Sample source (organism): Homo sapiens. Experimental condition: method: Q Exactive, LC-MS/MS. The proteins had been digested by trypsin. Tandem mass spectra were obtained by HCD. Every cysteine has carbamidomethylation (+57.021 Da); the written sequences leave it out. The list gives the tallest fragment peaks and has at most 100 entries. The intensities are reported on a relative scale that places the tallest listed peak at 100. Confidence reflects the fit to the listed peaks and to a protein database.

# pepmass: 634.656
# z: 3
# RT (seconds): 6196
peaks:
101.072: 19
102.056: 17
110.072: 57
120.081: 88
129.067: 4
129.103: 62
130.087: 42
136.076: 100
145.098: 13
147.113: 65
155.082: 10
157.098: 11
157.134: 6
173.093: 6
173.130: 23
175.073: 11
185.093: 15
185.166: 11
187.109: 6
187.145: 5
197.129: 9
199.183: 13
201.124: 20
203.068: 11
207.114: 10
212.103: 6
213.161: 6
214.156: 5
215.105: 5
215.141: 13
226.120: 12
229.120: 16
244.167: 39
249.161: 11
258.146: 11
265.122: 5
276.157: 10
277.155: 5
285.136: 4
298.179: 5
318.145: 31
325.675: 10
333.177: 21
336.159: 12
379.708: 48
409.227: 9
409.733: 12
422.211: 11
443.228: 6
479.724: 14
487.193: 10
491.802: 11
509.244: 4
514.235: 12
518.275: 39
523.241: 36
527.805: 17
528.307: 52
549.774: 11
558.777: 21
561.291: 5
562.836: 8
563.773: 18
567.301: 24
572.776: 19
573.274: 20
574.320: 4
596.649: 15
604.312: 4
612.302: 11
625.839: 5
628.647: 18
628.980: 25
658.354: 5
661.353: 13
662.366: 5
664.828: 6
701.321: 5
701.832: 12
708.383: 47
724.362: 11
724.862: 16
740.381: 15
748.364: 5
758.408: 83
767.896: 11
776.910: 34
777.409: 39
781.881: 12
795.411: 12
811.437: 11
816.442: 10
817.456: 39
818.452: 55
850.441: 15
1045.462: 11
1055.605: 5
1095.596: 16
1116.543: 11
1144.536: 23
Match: DSFHSLRDSVPSLQGEK (99%)
Mods: none
Monoisotopic mass: 1900.9279 Da
Intensity explained: 59%
Cleavages seen: 12 of 16
Taxon: Homo sapiens
Precursor neutral mass: 1900.946 Da
Peak identities: 101.07 is imm. Q, 102.06 is imm. E, 110.07 is imm. H, 120.08 is imm. F, 129.10 is y1-18, 130.09 is y1-17, 147.11 is y1, 157.10 is int PS-28, 173.13 is int SL-28, 175.07 is a2, 185.09 is int PS, 187.11 is int SV, 197.13 is int VP, 201.12 is int SL, 203.07 is b2, 258.15 is y2-18, 276.16 is y2, 285.14 is int FH, 298.18 is int PSL, 333.18 is y3, 379.71 is y7^2+, 422.21 is b7^2+, 443.23 is y4-18, 479.72 is b8^2+, 487.19 is b4, 514.24 is b9-18^2+, 518.28 is y14^3+, 523.24 is b9^2+, 563.77 is b10-18^2+, 567.30 is y15^3+, 572.78 is b10^2+, 573.27 is b10^2+ M+1, 574.32 is y5, 612.30 is b11-18^2+, 628.65 is prec-18^3+, 628.98 is prec-17^3+, 661.35 is y6, 708.38 is y13^2+, 758.41 is y7, 767.90 is y14-18^2+, 776.91 is y14^2+, 777.41 is y14^2+ M+1, 850.44 is y15^2+, 1045.46 is b9, 1116.54 is a10, 1144.54 is b10